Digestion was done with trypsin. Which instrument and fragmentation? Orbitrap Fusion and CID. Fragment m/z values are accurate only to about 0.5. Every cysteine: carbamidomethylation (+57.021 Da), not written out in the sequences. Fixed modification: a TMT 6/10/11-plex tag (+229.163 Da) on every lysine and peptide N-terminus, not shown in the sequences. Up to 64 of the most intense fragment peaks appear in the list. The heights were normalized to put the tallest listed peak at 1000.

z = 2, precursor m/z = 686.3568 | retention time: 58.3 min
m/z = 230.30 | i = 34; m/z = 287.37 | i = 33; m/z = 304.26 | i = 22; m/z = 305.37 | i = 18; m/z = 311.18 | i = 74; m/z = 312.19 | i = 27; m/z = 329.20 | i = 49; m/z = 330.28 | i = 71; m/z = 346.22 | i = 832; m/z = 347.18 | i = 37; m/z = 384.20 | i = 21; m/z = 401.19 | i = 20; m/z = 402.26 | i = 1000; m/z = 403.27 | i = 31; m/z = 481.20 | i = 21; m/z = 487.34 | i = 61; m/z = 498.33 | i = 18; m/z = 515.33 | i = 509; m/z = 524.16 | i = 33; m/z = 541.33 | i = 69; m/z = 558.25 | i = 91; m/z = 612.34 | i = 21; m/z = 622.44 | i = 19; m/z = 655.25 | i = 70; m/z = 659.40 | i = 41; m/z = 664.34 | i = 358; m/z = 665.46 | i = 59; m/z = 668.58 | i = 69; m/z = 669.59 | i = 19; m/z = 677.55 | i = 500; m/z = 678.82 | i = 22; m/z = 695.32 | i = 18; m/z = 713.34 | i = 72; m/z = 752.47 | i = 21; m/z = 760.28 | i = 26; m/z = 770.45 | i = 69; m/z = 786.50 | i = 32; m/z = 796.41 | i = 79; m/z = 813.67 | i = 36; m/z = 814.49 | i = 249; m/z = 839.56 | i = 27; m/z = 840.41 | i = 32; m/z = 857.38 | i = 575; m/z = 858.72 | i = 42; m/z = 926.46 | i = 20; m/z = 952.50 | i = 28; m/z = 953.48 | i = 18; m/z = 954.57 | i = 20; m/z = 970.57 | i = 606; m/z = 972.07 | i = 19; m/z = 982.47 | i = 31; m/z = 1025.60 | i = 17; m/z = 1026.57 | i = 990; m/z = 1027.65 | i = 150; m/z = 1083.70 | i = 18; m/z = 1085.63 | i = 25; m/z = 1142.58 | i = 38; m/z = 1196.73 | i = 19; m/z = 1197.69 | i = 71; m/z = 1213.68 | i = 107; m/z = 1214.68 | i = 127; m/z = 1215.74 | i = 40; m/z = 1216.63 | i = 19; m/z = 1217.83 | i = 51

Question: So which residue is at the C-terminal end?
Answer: R (arginine).

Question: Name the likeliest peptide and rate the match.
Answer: GDIPTTPDGNR (confidence 0.99)

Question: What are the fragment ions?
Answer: 287.37 [b1], 329.20 [y3-NH3], 330.28 [y6 2+], 346.22 [y3], 384.20 [b2-H2O], 402.26 [b2], 403.27 [b2 13C], 487.34 [a3], 515.33 [b3], 541.33 [y5-NH3], 558.25 [y5], 612.34 [b4], 659.40 [y6], 677.55 [precursor-H2O 2+], 713.34 [b5], 786.50 [a6], 796.41 [b6-H2O], 814.49 [b6], 840.41 [y8-NH3], 857.38 [y8], 952.50 [y9-H2O], 970.57 [y9], 1026.57 [b8], 1027.65 [b8 13C], 1085.63 [y10], 1197.69 [b10]

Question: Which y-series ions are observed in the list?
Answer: y3, y5, y6, y8, y9 and y10.